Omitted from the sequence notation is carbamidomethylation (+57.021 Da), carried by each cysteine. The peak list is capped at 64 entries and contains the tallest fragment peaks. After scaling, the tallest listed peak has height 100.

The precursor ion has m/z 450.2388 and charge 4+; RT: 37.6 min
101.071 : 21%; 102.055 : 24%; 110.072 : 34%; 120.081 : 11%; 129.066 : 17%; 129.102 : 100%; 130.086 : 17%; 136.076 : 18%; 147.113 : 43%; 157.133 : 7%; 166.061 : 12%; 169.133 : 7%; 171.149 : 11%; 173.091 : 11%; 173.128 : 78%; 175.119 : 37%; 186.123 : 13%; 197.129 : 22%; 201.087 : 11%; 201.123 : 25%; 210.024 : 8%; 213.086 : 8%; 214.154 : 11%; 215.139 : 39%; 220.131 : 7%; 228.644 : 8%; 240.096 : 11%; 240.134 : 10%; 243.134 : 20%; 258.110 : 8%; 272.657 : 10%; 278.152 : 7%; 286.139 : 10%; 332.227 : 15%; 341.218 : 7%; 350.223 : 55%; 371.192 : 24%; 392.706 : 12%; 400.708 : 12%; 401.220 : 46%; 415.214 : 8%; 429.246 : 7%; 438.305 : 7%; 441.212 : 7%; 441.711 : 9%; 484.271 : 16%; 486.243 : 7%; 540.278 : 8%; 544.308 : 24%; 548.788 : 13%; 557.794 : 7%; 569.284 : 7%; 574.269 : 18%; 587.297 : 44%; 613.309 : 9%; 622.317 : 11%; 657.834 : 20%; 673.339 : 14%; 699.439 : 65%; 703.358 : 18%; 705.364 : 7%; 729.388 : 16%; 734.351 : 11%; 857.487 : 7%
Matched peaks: 147.11 is y1; 332.23 is y3; 544.31 is y5; 272.66 is y5++; 729.39 is y7; 857.49 is y8; 429.25 is y8++; 557.79 is y10++; 622.32 is y11++; 415.21 is y11+++; 657.83 is y12++; 243.13 is b2; 371.19 is b3; 484.27 is b4; 129.10 is y1-H2O; 130.09 is y1-NH3; 548.79 is y10-H2O++; 613.31 is y11-H2O++; 215.14 is a2; 101.07 is immonium Q; 102.06 is immonium E
Match: LEQIAEEQKANPDGKK, almost certain, 99%
Mods: none
Molecular formula: C76H128N22O28
Monoisotopic mass: 1796.9268 Da
Protein match: RNA-binding protein Raly (Raly, Q64012)
Residues whose order the peaks leave open: L1-E2, E7-Q8, A10-N11, P12-D13, G14-K15

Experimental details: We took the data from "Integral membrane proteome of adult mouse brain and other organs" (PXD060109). The sample was obtained from Mus musculus. Sample details: genotype: wild type; material: spleen; extract: integral membrane fraction (carbonate-extracted); time: adult. The peptides result from digestion with trypsin.